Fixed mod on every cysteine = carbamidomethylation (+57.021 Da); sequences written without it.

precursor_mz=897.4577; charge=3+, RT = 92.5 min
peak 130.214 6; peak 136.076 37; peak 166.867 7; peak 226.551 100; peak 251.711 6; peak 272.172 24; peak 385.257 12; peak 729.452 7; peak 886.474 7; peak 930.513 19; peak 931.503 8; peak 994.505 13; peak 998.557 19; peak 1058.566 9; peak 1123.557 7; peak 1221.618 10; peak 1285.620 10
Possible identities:
* VGDKVEVTGIMYLYQGM[+15.9949]YEILPR [weak]
Marked peaks:
272.172	y2
385.257	y3
994.505	y8
1285.620	y10
998.557	b10
1058.566	y9-CH4SO
136.076	imm Y

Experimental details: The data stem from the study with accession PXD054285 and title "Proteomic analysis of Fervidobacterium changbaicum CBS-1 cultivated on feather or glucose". The origin of the sample is Fervidobacterium changbaicum. Comparative shotgun proteomics of the thermophilic bacterium Fervidobacterium changbaicum CBS-1 grown anaerobically on chicken feather or glucose as sole carbon source. Cellular proteome and exoproteome were analysed to find enzymes involved in feather keratin degradation. Conditions of this sample: strain: CBS-1; genome: CP026721. Protein cleavage by trypsin. Tandem mass spectra were obtained on Orbitrap Exploris 480.